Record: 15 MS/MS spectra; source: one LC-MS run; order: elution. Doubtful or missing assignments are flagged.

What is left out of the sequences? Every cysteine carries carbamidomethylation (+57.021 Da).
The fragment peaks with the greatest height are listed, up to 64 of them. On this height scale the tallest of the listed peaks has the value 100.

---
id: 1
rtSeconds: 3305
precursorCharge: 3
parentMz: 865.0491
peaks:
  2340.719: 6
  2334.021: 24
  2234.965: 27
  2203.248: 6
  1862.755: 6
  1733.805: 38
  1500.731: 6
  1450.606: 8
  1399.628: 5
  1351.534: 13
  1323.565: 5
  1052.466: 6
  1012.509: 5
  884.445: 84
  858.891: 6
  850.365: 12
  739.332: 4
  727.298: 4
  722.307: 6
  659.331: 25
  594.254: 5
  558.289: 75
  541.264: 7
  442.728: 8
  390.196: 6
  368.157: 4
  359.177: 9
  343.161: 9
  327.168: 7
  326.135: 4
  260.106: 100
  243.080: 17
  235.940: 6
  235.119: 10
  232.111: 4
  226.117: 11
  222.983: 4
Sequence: MQVDQEEPHTEEQQPQTPAENK 90%
Mass error: -5.5 ppm
Bonds covered: 9 of 21
Protein: Heat shock 70 kDa protein 4 (Hspa4, O88600)
Measured neutral mass: 2592.125 Da
Marked peaks:
* 226.117 = QP internal
* 232.111 = a2
* 235.119 = PH internal
* 243.080 = b2-NH3
* 260.106 = b2
* 327.168 = PQT internal
* 343.161 = QVD internal
* 359.177 = b3
* 368.157 = HTE internal
* 390.196 = y3
* 442.728 = y8++
* 541.264 = y5-NH3
* 558.289 = y5
* 594.254 = PHTEE internal
* 659.331 = y6
* 722.307 = PHTEEQ internal
* 727.298 = b12++
* 858.891 = y15-NH3++
* 884.445 = y8
* 1012.509 = y9
* 1733.805 = y15
* 2234.965 = y19
* 2334.021 = y20

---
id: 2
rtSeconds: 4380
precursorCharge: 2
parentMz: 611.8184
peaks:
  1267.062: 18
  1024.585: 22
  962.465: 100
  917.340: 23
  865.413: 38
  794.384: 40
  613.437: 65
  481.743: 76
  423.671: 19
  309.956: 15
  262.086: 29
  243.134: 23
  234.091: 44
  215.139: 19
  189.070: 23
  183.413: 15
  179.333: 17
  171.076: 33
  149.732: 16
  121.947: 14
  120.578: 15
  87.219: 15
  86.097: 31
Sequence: WLPYYAAPNK 70%; alternatively other 30%
Measured neutral mass: 1221.622 Da
Marked peaks:
* 86.097 = imm(L/I)
* 794.384 = b6
* 865.413 = b7
* 962.465 = b8

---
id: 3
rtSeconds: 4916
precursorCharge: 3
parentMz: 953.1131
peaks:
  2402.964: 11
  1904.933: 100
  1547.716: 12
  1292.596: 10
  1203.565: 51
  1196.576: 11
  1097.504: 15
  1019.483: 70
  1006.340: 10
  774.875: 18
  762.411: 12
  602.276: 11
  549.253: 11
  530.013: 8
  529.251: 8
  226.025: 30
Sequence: LWTHTSDQQVSAVSNPSPCASVTAEGK 60%; alternatively other 40%
Measured neutral mass: 2856.317 Da
Marked peaks:
* 549.253 = b9++
* 762.411 = y8
* 1019.483 = y10
* 1097.504 = b9
* 1196.576 = b10
* 1203.565 = y12

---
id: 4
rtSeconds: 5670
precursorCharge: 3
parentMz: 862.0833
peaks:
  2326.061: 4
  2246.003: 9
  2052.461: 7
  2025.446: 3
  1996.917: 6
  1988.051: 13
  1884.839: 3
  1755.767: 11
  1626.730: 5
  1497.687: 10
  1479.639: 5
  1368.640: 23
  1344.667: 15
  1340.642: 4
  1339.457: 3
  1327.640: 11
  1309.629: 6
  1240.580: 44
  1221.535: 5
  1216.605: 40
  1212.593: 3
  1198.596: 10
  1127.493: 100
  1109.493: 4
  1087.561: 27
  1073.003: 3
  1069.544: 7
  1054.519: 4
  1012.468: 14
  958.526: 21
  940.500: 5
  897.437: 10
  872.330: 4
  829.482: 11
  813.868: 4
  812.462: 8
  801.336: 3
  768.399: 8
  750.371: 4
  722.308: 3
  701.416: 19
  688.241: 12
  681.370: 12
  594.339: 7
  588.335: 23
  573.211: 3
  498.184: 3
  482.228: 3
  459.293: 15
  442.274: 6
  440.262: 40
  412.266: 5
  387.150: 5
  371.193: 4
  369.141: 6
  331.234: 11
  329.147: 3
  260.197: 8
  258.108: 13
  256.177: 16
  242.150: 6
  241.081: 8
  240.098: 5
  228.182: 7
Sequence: RVPSPGSSEDDLQEEEQLEQAIK 99%
Mass error: -0.8 ppm
Bonds covered: 18 of 22
Protein: Secretogranin-2 (Scg2, P10362)
Measured neutral mass: 2583.228 Da
Marked peaks:
* 228.182 = a2
* 240.098 = QE-H2O internal
* 242.150 = LQ internal
* 256.177 = b2
* 258.108 = QE internal
* 260.197 = y2
* 329.147 = EQA internal
* 331.234 = y3
* 369.141 = QEE-H2O internal
* 371.193 = LQE internal
* 387.150 = QEE internal
* 412.266 = a4
* 440.262 = b4
* 459.293 = y4
* 588.335 = y5
* 594.339 = b6
* 681.370 = b7
* 701.416 = y6
* 768.399 = b8
* 812.462 = y7-NH3
* 813.868 = b15++
* 829.482 = y7
* 897.437 = b9
* 940.500 = y8-H2O
* 958.526 = y8
* 1012.468 = b10
* 1069.544 = y9-H2O
* 1073.003 = y19++
* 1087.561 = y9
* 1109.493 = b11-H2O
* 1127.493 = b11
* 1198.596 = y10-H2O
* 1212.593 = a12
* 1216.605 = y10
* 1240.580 = b12
* 1327.640 = y11-NH3
* 1340.642 = a13
* 1344.667 = y11
* 1368.640 = b13
* 1497.687 = b14
* 1626.730 = b15
* 1755.767 = b16
* 1996.917 = b18

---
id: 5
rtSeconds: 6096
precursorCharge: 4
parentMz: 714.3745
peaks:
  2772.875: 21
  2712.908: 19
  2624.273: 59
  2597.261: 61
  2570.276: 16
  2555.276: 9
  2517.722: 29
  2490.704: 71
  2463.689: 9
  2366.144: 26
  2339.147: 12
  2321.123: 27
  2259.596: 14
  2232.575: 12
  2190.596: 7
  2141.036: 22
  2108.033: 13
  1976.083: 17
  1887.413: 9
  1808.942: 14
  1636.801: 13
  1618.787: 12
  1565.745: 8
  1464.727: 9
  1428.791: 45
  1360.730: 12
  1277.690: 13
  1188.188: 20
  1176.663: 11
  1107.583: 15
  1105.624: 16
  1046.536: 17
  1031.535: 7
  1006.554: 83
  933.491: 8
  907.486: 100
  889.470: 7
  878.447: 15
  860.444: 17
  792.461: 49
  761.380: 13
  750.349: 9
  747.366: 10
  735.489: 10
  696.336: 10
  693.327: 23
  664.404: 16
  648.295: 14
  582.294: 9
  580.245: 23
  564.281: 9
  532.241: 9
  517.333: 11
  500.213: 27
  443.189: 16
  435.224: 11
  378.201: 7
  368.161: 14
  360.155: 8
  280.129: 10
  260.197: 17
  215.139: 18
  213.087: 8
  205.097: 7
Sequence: [Acetyl]-ASGNAHIGKPAPDFTATAVVDGAFKEIK 99%
Mass error: +1.0 ppm
Bonds covered: 14 of 27
Measured neutral mass: 2853.469 Da
Marked peaks:
* 260.197 = y2
* 360.155 = PDF internal
* 443.189 = b5
* 517.333 = y4
* 532.241 = PDFTA internal
* 580.245 = b6
* 664.404 = y5
* 693.327 = b7
* 750.349 = b8
* 792.461 = y7
* 860.444 = b9-H2O
* 878.447 = b9
* 889.470 = y8-H2O
* 907.486 = y8
* 1006.554 = y9
* 1046.536 = b11
* 1105.624 = y10
* 1176.663 = y11
* 1808.942 = y17
* 2321.123 = b24-NH3

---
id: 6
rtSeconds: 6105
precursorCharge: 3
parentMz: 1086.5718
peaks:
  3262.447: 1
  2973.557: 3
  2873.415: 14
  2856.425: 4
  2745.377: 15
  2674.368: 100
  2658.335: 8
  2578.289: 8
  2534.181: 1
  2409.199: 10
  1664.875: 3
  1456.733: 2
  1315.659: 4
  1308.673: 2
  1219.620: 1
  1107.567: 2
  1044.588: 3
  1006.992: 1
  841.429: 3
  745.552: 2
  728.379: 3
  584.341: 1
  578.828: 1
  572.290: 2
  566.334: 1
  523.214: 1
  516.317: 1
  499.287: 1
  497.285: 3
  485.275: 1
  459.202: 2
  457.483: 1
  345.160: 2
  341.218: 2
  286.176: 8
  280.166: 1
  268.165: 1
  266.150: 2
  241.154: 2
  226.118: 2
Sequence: TALVQAPPAPVTVTETPEPAMPSGVYRPPGAR 90%
Mass error: +0.7 ppm
Bonds covered: 9 of 31
Measured neutral mass: 3256.694 Da
Marked peaks:
* 226.118 = PGA internal
* 266.150 = APP internal
* 268.165 = b3-H2O
* 286.176 = b3
* 341.218 = LVQ internal
* 497.285 = y5
* 566.334 = b6-H2O
* 584.341 = b6
* 728.379 = y14++
* 841.429 = y16++
* 1006.992 = y19++
* 2409.199 = y23
* 2674.368 = y26
* 2745.377 = y27
* 2856.425 = y28-NH3
* 2873.415 = y28

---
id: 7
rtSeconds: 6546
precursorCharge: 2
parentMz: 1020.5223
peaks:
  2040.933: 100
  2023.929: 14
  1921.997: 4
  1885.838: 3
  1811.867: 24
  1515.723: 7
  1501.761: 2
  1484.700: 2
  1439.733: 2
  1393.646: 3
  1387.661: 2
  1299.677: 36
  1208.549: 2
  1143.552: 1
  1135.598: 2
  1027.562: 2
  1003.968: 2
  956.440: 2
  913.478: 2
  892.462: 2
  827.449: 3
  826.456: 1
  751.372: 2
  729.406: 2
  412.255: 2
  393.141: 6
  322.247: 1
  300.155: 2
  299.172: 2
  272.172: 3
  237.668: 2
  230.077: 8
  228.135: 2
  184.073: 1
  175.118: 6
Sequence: IALNLEECALSPISQEPR 90%
Mass error: -2.8 ppm
Bonds covered: 6 of 17
Protein: Opioid growth factor receptor (Ogfr, Q9QXY4)
Measured neutral mass: 2039.030 Da
Marked peaks:
* 175.118 = y1
* 272.172 = y2
* 412.255 = b4
* 826.456 = y7
* 913.478 = y8
* 1515.723 = y13

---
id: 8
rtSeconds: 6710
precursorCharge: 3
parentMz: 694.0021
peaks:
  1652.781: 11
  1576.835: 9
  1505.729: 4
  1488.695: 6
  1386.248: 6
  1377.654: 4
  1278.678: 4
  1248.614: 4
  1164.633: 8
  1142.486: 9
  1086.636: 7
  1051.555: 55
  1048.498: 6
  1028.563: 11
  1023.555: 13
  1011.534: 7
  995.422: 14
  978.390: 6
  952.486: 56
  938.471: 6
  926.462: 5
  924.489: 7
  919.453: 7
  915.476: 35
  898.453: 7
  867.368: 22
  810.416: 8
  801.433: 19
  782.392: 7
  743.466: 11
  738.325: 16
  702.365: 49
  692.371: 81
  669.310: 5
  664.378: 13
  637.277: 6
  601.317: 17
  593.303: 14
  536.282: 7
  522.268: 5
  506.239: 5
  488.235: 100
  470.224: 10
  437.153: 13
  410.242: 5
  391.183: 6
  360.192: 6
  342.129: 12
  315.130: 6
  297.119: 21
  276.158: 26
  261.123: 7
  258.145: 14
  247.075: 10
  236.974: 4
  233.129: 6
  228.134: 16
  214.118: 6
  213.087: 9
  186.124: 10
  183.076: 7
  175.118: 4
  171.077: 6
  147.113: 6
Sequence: EANLFQESLEHIETYEK 90%
Mass error: +2.3 ppm
Bonds covered: 10 of 16
Protein: RCG36843 (Naa16, A6HTY9)
Measured neutral mass: 2078.984 Da
Marked peaks:
* 147.113 = y1
* 183.076 = b2-H2O
* 258.145 = y2-H2O
* 276.158 = y2
* 297.119 = b3-H2O
* 315.130 = b3
* 669.310 = y5
* 782.392 = y6
* 919.453 = y7
* 1048.498 = y8
* 1248.614 = y10
* 1377.654 = y11
* 1488.695 = y12-NH3
* 1652.781 = y13
Further peaks fit a co-eluting peptide: GIDIHGVPYVINVTLPDEK, 3+, precursor 693.71. Ions: y3 391.183, y4 488.235, b5 536.282, b6 593.303, y5 601.317, b7 692.371, y6 702.365, y7 801.433, y8 915.476, b9 952.486, y9 1028.563, b10 1051.555, b12 1278.678

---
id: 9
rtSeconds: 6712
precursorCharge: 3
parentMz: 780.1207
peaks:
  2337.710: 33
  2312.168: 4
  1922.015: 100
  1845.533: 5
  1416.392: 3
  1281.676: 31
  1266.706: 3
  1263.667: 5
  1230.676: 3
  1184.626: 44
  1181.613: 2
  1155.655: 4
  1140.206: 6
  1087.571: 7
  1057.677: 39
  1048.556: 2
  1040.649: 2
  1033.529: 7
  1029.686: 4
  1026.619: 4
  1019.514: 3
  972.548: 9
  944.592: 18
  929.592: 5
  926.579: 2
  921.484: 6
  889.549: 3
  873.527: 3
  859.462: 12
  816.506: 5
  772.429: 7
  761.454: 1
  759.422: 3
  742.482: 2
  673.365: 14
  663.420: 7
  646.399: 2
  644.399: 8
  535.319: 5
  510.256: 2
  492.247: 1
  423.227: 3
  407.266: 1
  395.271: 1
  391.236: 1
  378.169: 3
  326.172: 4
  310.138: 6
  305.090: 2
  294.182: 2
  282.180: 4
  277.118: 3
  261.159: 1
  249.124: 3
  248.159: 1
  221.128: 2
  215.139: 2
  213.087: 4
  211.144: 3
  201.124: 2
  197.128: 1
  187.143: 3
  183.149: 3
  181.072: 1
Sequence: KPPVLQPLALPPDLSVGQALER 90%
Mass error: -0.7 ppm
Bonds covered: 9 of 21
Protein: Phosphoribosylformylglycinamidine synthase (Pfas, D4AB17)
Measured neutral mass: 2337.340 Da
Marked peaks:
* 183.149 = PL-CO internal
* 197.128 = PV internal
* 201.124 = LS internal
* 211.144 = PL internal
* 213.087 = PD internal
* 282.180 = PLA internal
* 294.182 = PPV internal
* 310.138 = PPD internal
* 326.172 = PDL internal
* 407.266 = PPVL internal
* 423.227 = LPPD internal
* 510.256 = PPDLS internal
* 646.399 = b6-NH3
* 663.420 = b6
* 673.365 = y6
* 772.429 = y7
* 859.462 = y8
* 926.579 = b9-H2O
* 944.592 = b9
* 972.548 = y9
* 1029.686 = a10
* 1040.649 = b10-NH3
* 1057.677 = b10
* 1087.571 = y10
* 1184.626 = y11
* 1263.667 = y12-H2O
* 1281.676 = y12

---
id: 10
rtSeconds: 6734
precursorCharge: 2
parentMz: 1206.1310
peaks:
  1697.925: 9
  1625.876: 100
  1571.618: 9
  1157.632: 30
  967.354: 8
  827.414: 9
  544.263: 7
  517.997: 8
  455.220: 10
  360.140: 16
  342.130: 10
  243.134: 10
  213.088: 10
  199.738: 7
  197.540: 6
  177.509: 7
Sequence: ETELELAPAAGTAPLSETEVALAK 60%; alternatively other 40%
Measured neutral mass: 2410.247 Da
Marked peaks:
* 213.088 = b2-H2O
* 243.134 = EL internal
* 342.130 = b3-H2O
* 360.140 = b3
* 455.220 = b4-H2O
* 1157.632 = y11
* 1625.876 = y17

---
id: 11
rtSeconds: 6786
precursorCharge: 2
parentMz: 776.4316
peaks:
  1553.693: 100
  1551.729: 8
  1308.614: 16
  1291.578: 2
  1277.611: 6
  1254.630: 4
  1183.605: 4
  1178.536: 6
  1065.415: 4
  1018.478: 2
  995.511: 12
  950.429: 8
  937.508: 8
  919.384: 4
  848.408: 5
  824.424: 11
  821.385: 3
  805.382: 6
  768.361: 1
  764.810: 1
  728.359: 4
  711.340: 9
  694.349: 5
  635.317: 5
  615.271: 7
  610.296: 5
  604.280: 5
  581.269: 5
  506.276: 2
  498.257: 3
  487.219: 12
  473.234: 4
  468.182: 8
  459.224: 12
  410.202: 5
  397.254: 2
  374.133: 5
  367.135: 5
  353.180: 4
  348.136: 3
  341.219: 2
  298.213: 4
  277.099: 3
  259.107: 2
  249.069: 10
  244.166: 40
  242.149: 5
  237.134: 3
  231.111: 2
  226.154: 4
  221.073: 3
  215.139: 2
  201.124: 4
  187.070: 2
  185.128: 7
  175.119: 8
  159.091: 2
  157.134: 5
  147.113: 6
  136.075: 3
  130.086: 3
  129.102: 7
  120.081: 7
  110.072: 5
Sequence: ALLADAQIMLDHLK 90%
Mass error: -0.3 ppm
Bonds covered: 5 of 13
Protein: Unconventional myosin-XVIIIa (Myo18a, D3ZFD0)
Measured neutral mass: 1550.849 Da
Marked peaks:
* 110.072 = imm(H)
* 129.102 = y1-H2O
* 130.086 = y1-NH3
* 147.113 = y1
* 157.134 = a2
* 185.128 = b2
* 298.213 = b3
* 397.254 = y3
* 1183.605 = y10
* 1254.630 = y11

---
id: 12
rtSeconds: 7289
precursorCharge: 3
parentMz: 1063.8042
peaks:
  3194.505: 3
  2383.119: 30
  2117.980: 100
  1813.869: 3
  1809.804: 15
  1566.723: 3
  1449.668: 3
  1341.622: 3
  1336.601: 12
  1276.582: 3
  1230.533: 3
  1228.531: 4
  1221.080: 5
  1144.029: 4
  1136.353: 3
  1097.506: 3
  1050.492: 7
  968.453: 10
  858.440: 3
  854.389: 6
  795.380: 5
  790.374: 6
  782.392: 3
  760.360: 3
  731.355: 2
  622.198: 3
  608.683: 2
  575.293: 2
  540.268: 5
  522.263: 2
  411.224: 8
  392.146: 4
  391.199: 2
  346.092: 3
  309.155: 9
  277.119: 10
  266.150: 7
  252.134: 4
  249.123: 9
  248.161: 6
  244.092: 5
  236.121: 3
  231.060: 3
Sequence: FEDDDQGPPAPPNPFSHLMEGELEEYTK 99%
Mass error: -0.4 ppm
Bonds covered: 14 of 27
Protein: Gamma-adducin (Add3, Q62847)
Measured neutral mass: 3188.391 Da
Marked peaks:
* 231.060 = DD internal
* 244.092 = DQ internal
* 248.161 = y2
* 249.123 = a2
* 252.134 = GPP internal
* 266.150 = PPA internal
* 277.119 = b2
* 309.155 = PPN internal
* 392.146 = b3
* 411.224 = y3
* 522.263 = y4-H2O
* 540.268 = y4
* 622.198 = b5
* 782.392 = y6
* 968.453 = y8
* 1050.492 = y18-H2O++
* 1097.506 = y9
* 1228.531 = y10
* 1341.622 = y11
* 1809.804 = y15
* 2117.980 = y18
* 2383.119 = y21

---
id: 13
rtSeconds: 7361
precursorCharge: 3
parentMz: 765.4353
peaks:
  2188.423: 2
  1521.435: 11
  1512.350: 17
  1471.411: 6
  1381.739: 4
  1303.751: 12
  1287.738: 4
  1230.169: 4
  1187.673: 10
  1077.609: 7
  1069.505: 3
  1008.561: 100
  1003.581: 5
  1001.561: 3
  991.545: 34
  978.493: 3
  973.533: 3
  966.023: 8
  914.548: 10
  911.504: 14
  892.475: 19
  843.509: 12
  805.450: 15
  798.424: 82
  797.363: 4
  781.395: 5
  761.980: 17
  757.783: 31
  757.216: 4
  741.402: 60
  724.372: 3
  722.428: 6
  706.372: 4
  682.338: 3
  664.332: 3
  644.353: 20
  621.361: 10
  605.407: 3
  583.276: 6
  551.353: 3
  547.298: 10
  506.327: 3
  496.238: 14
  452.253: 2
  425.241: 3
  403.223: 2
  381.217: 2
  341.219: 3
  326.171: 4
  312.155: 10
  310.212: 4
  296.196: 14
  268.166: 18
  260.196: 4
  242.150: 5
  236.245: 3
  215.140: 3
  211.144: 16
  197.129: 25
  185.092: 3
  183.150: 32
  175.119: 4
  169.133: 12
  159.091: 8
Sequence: VSPSPVDPIVPVVPIGPPPAGFR 98%
Mass error: +0.3 ppm
Bonds covered: 11 of 22
Protein: Pyruvate carboxylase, mitochondrial (Pc, P52873)
Measured neutral mass: 2293.284 Da
Marked peaks:
* 169.133 = PV-CO internal
* 175.119 = y1
* 183.150 = PI-CO internal
* 185.092 = SP internal
* 197.129 = PV internal
* 211.144 = PI internal
* 268.166 = PIG internal
* 296.196 = VPV internal
* 310.212 = PIV internal
* 312.155 = PVD internal
* 326.171 = DPI internal
* 425.241 = VDPI internal
* 496.238 = PSPVD internal
* 547.298 = y5
* 621.361 = PVDPIV internal
* 644.353 = y6
* 664.332 = b7-H2O
* 682.338 = b7
* 724.372 = y7-NH3
* 741.402 = y7
* 781.395 = y8-NH3
* 798.424 = y8
* 892.475 = b9
* 911.504 = y9
* 973.533 = b10-H2O
* 991.545 = b10
* 1008.561 = y10
* 1187.673 = b12
* 1303.751 = y13

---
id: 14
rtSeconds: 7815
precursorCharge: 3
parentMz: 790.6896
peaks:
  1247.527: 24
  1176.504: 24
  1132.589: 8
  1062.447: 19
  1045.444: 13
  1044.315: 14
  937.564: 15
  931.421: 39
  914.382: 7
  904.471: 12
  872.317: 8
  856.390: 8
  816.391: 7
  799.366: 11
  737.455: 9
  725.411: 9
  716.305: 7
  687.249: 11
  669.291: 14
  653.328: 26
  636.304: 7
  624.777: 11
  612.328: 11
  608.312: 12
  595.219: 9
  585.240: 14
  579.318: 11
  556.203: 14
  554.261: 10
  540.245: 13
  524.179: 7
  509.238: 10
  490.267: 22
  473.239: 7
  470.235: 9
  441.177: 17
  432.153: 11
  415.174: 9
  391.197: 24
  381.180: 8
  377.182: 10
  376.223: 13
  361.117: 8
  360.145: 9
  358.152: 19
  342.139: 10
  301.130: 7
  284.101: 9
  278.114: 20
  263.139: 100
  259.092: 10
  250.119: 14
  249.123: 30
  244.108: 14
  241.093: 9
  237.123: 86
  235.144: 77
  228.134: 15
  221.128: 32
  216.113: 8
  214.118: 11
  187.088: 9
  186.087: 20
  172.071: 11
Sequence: VYINYYDMNAANVGWNGSTFA 99%
Mass error: +2.0 ppm
Bonds covered: 9 of 20
Measured neutral mass: 2369.047 Da
Marked peaks:
* 172.071 = NG internal
* 186.087 = NA internal
* 214.118 = NV internal
* 216.113 = GW-CO internal
* 221.128 = TF-CO internal
* 228.134 = IN internal
* 235.144 = a2
* 237.123 = y2
* 244.108 = GW internal
* 249.123 = TF internal
* 250.119 = NY-CO internal
* 263.139 = b2
* 278.114 = NY internal
* 301.130 = WN internal
* 358.152 = GWN internal
* 361.117 = DMN internal
* 376.223 = b3
* 391.197 = YIN internal
* 415.174 = GWNG internal
* 432.153 = DMNA internal
* 441.177 = NYY internal
* 473.239 = b4-NH3
* 490.267 = b4
* 524.179 = YDMN internal
* 554.261 = YINY internal
* 556.203 = NYYD internal
* 636.304 = b5-NH3
* 653.328 = b5
* 799.366 = b6-NH3
* 816.391 = b6
* 931.421 = b7
* 1176.504 = b9
* 1247.527 = b10

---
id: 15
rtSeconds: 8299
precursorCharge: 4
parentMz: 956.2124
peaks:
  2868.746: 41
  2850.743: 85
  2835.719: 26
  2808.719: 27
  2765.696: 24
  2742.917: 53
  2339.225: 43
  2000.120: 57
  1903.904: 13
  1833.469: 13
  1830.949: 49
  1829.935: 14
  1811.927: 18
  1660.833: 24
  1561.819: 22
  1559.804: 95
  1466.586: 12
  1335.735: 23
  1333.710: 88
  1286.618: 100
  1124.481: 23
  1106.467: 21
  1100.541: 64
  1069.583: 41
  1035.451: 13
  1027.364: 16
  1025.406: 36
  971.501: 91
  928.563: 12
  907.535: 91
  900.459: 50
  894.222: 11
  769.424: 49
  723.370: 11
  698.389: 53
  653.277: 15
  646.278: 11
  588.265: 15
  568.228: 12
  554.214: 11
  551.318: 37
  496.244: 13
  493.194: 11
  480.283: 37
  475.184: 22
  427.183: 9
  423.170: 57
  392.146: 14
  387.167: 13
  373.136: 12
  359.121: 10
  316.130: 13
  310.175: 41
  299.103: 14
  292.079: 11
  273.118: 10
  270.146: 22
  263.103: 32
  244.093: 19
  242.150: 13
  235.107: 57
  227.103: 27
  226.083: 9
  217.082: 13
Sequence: DFETLENWMLQTLNEEPATPEPEAEPPRAPELK 90%
Mass error: +1.6 ppm
Bonds covered: 7 of 32
Protein: protein disulfide-isomerase (Txndc5, A0ABK0M279)
Measured neutral mass: 3820.820 Da
Marked peaks:
* 235.107 = a2
* 263.103 = b2
* 270.146 = PAT internal
* 373.136 = NEE internal
* 392.146 = b3
* 427.183 = EEPA internal
* 475.184 = b4-H2O
* 493.194 = b4
* 496.244 = PATPE internal
* 588.265 = b5-H2O
* 653.277 = PEPEAE internal
* 723.370 = y13-NH3++
* 907.535 = y8
* 1035.451 = b8
* 1333.710 = y12
* 1559.804 = y14
* 1811.927 = y17-NH3

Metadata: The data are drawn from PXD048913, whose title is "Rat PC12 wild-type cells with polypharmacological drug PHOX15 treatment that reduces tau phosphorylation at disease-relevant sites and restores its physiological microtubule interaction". The sample originates from Rattus norvegicus. The study tests whether the 2-phenyloxazole compound PHOX15, which inhibits tau aggregation and the tau kinases GSK3β and Cdk5, changes protein levels and phosphorylation in neuronal cells. Neuronally differentiated rat PC12 cells were treated with PHOX15 or DMSO carrier and analysed by label-free proteomics and TiO2-enriched phosphoproteomics. Enzymatic digestion was performed using trypsin. Spectra were acquired on Q Exactive.